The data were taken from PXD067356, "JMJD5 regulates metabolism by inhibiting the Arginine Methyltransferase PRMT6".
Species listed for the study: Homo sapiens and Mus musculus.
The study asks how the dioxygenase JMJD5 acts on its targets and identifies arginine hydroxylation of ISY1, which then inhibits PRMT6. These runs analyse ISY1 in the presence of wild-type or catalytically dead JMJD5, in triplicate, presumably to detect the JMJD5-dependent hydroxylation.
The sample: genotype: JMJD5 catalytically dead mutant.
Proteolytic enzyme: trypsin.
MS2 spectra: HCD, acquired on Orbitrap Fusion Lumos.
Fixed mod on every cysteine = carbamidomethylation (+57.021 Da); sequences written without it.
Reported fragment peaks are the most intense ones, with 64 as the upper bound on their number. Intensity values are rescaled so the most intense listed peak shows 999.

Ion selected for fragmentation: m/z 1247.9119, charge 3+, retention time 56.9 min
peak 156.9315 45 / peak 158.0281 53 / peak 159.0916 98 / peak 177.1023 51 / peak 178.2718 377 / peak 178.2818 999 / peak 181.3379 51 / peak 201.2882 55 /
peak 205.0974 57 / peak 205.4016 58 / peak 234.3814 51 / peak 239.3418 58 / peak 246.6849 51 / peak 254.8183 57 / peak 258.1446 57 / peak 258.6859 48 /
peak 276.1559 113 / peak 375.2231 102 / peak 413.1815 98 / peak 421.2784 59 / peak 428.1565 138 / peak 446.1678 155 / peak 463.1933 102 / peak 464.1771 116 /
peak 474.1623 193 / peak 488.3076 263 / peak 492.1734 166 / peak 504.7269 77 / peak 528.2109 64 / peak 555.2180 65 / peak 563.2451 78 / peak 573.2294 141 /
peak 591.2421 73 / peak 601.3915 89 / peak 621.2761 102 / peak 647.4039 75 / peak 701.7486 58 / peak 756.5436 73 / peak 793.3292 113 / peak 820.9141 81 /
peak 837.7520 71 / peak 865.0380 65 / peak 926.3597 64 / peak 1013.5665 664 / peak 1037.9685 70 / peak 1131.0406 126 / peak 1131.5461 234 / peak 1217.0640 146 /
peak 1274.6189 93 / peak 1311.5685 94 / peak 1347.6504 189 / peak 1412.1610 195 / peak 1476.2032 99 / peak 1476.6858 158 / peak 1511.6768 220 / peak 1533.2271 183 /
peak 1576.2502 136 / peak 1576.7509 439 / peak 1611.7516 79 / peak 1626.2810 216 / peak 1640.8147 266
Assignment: N[Deamidated]GDGFVSLEEFLGDYRWDPTANEDPEWILVEK [0.30]
Measured neutral mass: 3740.714 Da
Fragment matches: 1013.5665 is y8 | 1576.7509 is y26++ M+1 | 1640.8147 is y14 | 488.3076 is y4 | 1131.5461 is y18++ M+1 | 474.1623 is b5-H2O | 492.1734 is b5 | 1217.0640 is y20++ | 573.2294 is b6-H2O | 1576.2502 is y26++ | 1131.0406 is y18++ | 464.1771 is a5 | 276.1559 is y2 | 621.2761 is internal DYRW | 375.2231 is y3 | 1476.2032 is y24++ | 159.0916 is immonium W | 413.1815 is internal PEW | 601.3915 is y5 | 820.9141 is y14++ | 563.2451 is a6 | 591.2421 is b6 | 528.2109 is internal DPEW | 258.1446 is y2-H2O